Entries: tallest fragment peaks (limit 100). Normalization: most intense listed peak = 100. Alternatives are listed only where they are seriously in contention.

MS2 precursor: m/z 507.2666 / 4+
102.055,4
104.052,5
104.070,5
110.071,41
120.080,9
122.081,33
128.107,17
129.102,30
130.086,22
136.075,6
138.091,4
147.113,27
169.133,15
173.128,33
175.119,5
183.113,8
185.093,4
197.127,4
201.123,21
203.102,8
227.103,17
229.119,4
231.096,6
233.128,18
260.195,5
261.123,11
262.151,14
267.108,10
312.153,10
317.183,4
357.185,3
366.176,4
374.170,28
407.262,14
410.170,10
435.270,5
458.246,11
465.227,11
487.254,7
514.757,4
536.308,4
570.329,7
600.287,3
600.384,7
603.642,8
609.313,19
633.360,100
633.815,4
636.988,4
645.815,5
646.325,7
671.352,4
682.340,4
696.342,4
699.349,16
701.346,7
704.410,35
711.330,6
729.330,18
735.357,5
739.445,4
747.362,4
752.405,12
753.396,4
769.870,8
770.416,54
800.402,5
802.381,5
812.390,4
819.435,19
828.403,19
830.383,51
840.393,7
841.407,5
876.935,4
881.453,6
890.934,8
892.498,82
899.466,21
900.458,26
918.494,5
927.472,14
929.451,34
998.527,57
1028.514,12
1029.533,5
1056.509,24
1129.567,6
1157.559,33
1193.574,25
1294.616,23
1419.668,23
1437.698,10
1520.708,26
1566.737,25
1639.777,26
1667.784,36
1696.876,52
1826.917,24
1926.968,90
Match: VTEARPGSMVVEHPEFLK, 0.99
Calculated monoisotopic mass: 2025.0353 Da; Mass error: +1.0 ppm; Intensity explained: 48%; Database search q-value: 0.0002; Measured neutral mass: 2025.037 Da; Order taken from the database: A4-M9
Matched peaks: 102.06 = imm E | 104.05 = imm M | 110.07 = imm H | 120.08 = imm F | 129.10 = y1-H2O | 130.09 = y1-NH3 | 147.11 = y1 | 173.13 = a2 | 183.11 = b2-H2O | 201.12 = b2 | 203.10 = internal TE-CO | 227.10 = internal PE | 229.12 = internal VE | 231.10 = internal TE | 260.20 = y2 | 267.11 = internal EH | 312.15 = b3-H2O | 317.18 = y5++ | 357.19 = internal EAR | 366.18 = internal VEH | 374.17 = internal PEF | 407.26 = y3 | 465.23 = b9++ | 487.25 = internal PEFL | 514.76 = b10++ | 536.31 = y4 | 609.31 = y16+++ | 633.36 = y5 | 752.41 = y6-H2O | 753.40 = y6-NH3 | 770.42 = y6 | 881.45 = y7-H2O | 899.47 = y7 | 929.45 = b9 | 998.53 = y8 | 1028.51 = b10 | 1696.88 = y15 | 1926.97 = y17

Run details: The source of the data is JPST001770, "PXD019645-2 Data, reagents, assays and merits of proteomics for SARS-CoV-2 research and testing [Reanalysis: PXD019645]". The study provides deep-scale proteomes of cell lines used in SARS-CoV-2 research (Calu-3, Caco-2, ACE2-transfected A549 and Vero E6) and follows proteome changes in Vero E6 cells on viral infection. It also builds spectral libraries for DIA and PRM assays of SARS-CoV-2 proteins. The digestion used trypsin. The instrument was Orbitrap Fusion Lumos.